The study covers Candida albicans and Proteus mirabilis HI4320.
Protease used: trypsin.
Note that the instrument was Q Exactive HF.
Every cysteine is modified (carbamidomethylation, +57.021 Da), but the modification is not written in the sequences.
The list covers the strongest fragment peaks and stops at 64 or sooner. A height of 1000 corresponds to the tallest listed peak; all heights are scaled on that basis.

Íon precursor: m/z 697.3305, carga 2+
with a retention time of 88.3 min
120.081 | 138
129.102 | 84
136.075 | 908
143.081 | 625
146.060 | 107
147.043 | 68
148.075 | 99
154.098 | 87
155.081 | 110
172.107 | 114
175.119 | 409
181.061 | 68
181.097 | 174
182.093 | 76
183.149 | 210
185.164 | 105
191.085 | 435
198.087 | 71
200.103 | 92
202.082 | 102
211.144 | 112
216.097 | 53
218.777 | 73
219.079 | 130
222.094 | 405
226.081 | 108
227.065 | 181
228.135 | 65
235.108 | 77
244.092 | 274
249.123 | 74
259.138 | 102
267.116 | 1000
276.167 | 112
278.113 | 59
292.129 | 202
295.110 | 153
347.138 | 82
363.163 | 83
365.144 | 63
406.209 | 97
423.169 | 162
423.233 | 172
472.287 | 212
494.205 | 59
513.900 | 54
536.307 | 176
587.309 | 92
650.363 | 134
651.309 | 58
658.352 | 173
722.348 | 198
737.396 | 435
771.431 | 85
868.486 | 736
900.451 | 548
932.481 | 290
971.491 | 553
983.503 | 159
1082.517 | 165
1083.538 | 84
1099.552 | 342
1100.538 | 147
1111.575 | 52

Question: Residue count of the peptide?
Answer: Peptide length = 11 residues.

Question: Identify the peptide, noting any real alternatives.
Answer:
1. MYQAYSNIFTR (confidence 99%)

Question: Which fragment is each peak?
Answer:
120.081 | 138 immonium F
129.102 | 84 unknown
136.075 | 908 immonium Y
143.081 | 625 unknown
146.060 | 107 unknown
147.043 | 68 unknown
148.075 | 99 unknown
154.098 | 87 unknown
155.081 | 110 unknown
172.107 | 114 internal QA-CO
175.119 | 409 y1+
181.061 | 68 unknown
181.097 | 174 unknown
182.093 | 76 unknown
183.149 | 210 unknown
185.164 | 105 unknown
191.085 | 435 unknown
198.087 | 71 unknown
200.103 | 92 internal QA
202.082 | 102 internal SN
211.144 | 112 unknown
216.097 | 53 unknown
218.777 | 73 unknown
219.079 | 130 unknown
222.094 | 405 unknown
226.081 | 108 unknown
227.065 | 181 unknown
228.135 | 65 internal NI
235.108 | 77 internal AY
244.092 | 274 unknown
249.123 | 74 internal FT
259.138 | 102 y2-NH3+
267.116 | 1000 a2+
276.167 | 112 y2+
278.113 | 59 unknown
292.129 | 202 internal YQ
295.110 | 153 b2+
347.138 | 82 unknown
363.163 | 83 internal YQA
365.144 | 63 internal YSN
406.209 | 97 y3-NH3+
423.169 | 162 b3+
423.233 | 172 y3+
472.287 | 212 unknown
494.205 | 59 b4+
513.900 | 54 unknown
536.307 | 176 unknown
587.309 | 92 unknown
650.363 | 134 y5+
651.309 | 58 unknown
658.352 | 173 unknown
722.348 | 198 unknown
737.396 | 435 y6+
771.431 | 85 unknown
868.486 | 736 unknown
900.451 | 548 y7+
932.481 | 290 unknown
971.491 | 553 y8+
983.503 | 159 unknown
1082.517 | 165 y9-NH3+
1083.538 | 84 unknown
1099.552 | 342 y9+
1100.538 | 147 unknown
1111.575 | 52 unknown
Apparently also in the isolation window: SMQDPIADM(ox)LTR, charge 2, m/z 697.33; its peaks: 219.079 is b2+, 347.138 is b3+, 651.309 is y5+, 722.348 is y6+, 932.481 is y8+